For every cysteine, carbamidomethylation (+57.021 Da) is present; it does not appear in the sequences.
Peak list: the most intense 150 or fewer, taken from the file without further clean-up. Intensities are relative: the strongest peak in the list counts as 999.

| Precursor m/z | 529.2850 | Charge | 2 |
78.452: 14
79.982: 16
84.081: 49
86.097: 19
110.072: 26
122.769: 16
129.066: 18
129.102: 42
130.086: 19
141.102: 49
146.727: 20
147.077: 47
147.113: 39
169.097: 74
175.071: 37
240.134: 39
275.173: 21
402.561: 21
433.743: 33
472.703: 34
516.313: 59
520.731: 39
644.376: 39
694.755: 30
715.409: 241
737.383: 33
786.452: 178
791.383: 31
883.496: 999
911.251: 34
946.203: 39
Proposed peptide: SSPAAQAGLQK (confidence 0.99)
PTMs: none | Chemical formula: C44H76N14O16 | Theoretical neutral mass: 1056.5564 Da | Mass error: -0.9 ppm | Neutral mass: 1056.555 Da
Peak labels: 84.081: imm K-17; 86.097: imm L/I; 129.066: internal AG; 129.102: y1-18; 130.086: y1-17; 141.102: internal PA-28; 147.077: a2; 147.113: y1; 169.097: internal PA; 175.071: b2; 240.134: internal PAA; 275.173: y2; 433.743: y9-17^2+; 516.313: y5; 644.376: y6; 715.409: y7; 786.452: y8; 883.496: y9

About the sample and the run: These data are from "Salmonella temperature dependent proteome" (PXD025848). Sample source (organism): Salmonella enterica subsp. enterica serovar Typhimurium str. 14028S. Recorded for this sample: strain: 14028s (NCTC 12023); genotype: wild type; material: whole cell lysate; treatment: growth temperature 20 °C; medium: LB medium. The enzyme used for digestion was trypsin. Spectra were acquired on Q Exactive.